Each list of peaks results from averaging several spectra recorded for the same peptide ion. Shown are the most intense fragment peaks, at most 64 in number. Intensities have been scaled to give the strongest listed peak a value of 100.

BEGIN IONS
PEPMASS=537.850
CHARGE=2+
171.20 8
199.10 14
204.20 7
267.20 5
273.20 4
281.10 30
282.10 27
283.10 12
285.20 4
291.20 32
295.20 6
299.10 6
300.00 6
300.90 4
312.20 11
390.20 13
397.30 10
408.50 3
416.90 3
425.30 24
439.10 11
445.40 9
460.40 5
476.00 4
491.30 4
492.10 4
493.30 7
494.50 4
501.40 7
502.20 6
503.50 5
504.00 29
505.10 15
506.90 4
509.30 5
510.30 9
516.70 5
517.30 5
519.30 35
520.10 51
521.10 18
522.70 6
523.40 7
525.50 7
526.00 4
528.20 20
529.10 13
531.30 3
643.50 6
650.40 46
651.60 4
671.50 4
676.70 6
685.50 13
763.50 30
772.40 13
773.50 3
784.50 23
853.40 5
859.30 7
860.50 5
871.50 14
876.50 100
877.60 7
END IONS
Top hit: VVLLIFVSGK
Assignment confidence: 99%
Share of listed intensity explained: 50%
Bonds covered: 6 of 9
Protein match: TATA-box-binding protein (tbp1, P17871)
Residues: 193-202
Species: Schizosaccharomyces pombe
Order not shown by the fragments: I5-F6, G9-K10
What each peak is: 171.20 is a(2) | 199.10 is b(2) | 204.20 is y(2) | 273.20 is y(3)-H2O | 291.20 is y(3) | 312.20 is b(3) | 390.20 is y(4) | 397.30 is a(4) | 425.30 is b(4) | 439.10 is y(8)^2 | 519.30 is y(5)-H2O | 650.40 is y(6) | 651.60 is y(6) 13C | 685.50 is b(6) | 763.50 is y(7) | 784.50 is b(7) | 871.50 is b(8) | 876.50 is y(8) | 877.60 is y(8) 13C

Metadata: The sample is from Schizosaccharomyces pombe. The experiment used CID for fragmentation. Expect fragment mass errors of up to 0.5 m/z.